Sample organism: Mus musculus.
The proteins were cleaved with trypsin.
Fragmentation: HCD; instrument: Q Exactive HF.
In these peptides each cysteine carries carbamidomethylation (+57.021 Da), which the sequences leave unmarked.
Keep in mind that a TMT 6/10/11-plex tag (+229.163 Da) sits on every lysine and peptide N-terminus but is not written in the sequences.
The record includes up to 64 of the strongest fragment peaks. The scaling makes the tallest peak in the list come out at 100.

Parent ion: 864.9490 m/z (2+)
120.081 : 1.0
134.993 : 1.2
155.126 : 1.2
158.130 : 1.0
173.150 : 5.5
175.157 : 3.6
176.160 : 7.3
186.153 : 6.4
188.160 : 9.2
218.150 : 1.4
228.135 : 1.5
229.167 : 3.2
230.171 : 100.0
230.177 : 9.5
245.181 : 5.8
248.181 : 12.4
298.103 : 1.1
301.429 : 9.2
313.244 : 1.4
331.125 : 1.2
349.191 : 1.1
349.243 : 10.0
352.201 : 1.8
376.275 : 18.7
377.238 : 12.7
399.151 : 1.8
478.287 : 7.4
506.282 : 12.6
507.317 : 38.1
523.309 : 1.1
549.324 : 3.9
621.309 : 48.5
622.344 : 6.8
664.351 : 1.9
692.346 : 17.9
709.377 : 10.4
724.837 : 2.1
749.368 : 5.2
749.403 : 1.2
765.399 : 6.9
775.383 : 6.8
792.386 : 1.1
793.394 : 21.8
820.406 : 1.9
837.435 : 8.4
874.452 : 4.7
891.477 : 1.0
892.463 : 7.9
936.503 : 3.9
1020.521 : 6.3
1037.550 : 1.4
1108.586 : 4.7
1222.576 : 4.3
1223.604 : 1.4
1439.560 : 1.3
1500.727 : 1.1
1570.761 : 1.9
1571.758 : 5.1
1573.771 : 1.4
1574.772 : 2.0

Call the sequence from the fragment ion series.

At charge 2+, a precursor m/z of 864.9490 gives a neutral mass of 1727.883 Da.

y ions in order from the C-terminus, measured from water plus a proton (19.018):
y1 376.275: +357.257 = K(+229.16)
y2 507.317: +131.042 = M
y3 622.344: +115.027 = D
y4 709.377: +87.033 = S
y5 837.435: +128.058 = Q
y6 936.503: +99.068 = V
y7 1037.550: +101.047 = T
y8 1108.586: +71.036 = A
y9 1223.604: +115.018 = D
What is left from the last y ion to MH+: 505.29 = maybe E + F, after taking off the terminal +229.16; order not shown

b ladder from the N-terminus, baseline proton = 1.007:
b1 377.238: +376.231 = F with the terminal +229.16
b2 506.282: +129.044 = E
b3 621.309: +115.027 = D
b4 692.346: +71.037 = A
b5 793.394: +101.048 = T
b6 892.463: +99.069 = V
b7 1020.521: +128.058 = Q
b9 1222.576: +202.055 = maybe D + S; order not shown
Step from the last b ion to MH+ less water: 488.30 = maybe K(+229.16) + M; order not shown

For the matched peptide, FEDATVQSDMK, the calculated mass is 1727.881 Da.

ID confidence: 99%
Annotation: immonium F = 120.081, int(VQ) = 228.135, whole tag = 230.171, int(QSD) = 331.125, a1 = 349.243, y1 = 376.275, b1 = 377.238, a2 = 478.287, b2 = 506.282, y2 = 507.317, b3 = 621.309, y3 = 622.344, a4 = 664.351, b4 = 692.346, y4 = 709.377, a5 = 765.399, b5-H2O = 775.383, b5 = 793.394, y5-NH3 = 820.406, y5 = 837.435, b6-H2O = 874.452, b6 = 892.463, y6 = 936.503, b7 = 1020.521, y7 = 1037.550, y8 = 1108.586, b9 = 1222.576, y9 = 1223.604